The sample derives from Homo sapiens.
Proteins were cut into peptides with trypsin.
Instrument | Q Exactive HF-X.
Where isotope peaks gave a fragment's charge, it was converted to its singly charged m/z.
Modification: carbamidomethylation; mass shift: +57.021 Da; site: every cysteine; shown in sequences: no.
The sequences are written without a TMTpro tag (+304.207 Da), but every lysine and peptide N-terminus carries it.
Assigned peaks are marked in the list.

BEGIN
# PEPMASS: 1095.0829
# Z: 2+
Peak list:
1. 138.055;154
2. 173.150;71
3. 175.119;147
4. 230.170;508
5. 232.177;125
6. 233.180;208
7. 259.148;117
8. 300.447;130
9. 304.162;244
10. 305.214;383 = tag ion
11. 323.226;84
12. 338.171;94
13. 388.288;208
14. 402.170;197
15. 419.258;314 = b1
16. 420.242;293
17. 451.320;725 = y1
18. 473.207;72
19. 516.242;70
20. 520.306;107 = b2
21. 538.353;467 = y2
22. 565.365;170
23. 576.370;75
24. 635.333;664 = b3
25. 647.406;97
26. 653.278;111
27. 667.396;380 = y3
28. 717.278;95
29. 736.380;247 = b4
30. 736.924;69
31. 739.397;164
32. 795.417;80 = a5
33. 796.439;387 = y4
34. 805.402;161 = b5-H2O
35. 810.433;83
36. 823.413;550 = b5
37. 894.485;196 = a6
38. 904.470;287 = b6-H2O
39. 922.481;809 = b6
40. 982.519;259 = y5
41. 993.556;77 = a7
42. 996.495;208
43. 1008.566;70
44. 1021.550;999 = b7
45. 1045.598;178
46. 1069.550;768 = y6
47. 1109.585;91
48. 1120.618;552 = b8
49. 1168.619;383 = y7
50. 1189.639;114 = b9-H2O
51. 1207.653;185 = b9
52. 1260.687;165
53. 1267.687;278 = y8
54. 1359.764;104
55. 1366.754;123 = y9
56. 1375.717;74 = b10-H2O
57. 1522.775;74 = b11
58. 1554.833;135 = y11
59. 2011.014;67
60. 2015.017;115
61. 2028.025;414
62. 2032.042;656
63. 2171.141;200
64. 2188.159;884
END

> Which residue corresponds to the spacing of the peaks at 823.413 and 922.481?
The step is 99.068; valine (V) has residue mass 99.068 and matches it.

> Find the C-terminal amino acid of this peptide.
Lysine (K).

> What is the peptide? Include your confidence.
NTDTSVVVSWEESK
Certainty: 99%

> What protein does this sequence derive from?
Myomesin-1 (MYOM1, P52179), residues 750 to 763.

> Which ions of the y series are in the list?
y1, y2, y3, y4, y5, y6, y7, y8, y9 and y11.